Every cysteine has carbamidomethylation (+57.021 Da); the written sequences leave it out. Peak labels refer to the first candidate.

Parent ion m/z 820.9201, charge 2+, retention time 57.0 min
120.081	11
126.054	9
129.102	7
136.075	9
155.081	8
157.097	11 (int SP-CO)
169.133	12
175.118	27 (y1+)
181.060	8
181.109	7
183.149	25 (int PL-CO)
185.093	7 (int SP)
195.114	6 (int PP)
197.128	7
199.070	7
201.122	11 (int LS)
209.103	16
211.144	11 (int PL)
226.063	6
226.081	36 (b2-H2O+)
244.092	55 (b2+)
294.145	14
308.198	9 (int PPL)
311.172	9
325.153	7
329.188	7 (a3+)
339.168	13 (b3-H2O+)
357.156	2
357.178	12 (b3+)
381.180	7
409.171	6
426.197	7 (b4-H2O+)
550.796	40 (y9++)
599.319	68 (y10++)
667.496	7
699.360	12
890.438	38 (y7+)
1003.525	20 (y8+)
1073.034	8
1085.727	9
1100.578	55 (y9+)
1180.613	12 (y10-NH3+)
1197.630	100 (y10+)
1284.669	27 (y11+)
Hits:
1. ENLSPPLGE[Methyl]CLLER (45%)
2. ENLSPPLGECLLE[Methyl]R (45%)

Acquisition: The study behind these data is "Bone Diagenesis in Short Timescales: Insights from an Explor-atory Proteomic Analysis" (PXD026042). The analysed material came from Rattus rattus. Conditions of this sample: material: limb bone; extract: acid-insoluble guanidine hydrochloride extract. The digest was prepared with trypsin. Spectra from Q Exactive HF.